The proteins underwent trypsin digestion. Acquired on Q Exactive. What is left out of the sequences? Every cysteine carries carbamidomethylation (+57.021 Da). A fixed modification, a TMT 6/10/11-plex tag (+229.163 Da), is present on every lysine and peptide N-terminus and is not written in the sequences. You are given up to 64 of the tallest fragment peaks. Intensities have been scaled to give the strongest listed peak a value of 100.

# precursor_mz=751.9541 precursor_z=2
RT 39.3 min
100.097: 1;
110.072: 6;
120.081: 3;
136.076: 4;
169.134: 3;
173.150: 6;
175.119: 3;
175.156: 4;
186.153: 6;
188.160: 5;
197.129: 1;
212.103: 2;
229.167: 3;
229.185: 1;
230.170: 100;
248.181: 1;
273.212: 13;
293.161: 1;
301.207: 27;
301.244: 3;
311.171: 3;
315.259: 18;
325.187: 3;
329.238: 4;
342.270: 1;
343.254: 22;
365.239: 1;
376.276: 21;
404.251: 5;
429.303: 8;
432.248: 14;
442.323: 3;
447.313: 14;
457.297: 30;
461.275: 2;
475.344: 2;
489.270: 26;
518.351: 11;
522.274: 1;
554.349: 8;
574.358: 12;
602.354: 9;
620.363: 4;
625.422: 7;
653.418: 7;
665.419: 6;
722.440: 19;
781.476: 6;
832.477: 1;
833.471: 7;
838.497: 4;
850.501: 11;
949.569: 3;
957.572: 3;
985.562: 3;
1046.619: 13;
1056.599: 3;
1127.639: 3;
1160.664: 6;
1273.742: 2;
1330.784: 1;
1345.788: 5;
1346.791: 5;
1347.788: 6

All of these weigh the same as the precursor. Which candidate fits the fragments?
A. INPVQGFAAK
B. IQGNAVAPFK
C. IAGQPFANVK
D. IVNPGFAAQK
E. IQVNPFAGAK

It is A, INPVQGFAAK. The counts of b and y ions that match are 18 for A, 4 for B, 6 for C, 7 for D and 8 for E.

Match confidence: 99%
Explained peaks:
- 120.081: imm(F)
- 169.134: int PV-CO
- 197.129: int PV
- 212.103: int NP
- 230.170: whole tag
- 311.171: int NPV
- 315.259: a1
- 325.187: int PVQ
- 343.254: b1
- 376.276: y1
- 429.303: a2
- 447.313: y2
- 457.297: b2
- 518.351: y3
- 554.349: b3
- 625.422: a4
- 653.418: b4
- 665.419: y4
- 722.440: y5
- 781.476: b5
- 833.471: y6-NH3
- 838.497: b6
- 850.501: y6
- 949.569: y7
- 957.572: a7
- 985.562: b7
- 1046.619: y8
- 1056.599: b8
- 1127.639: b9
- 1160.664: y9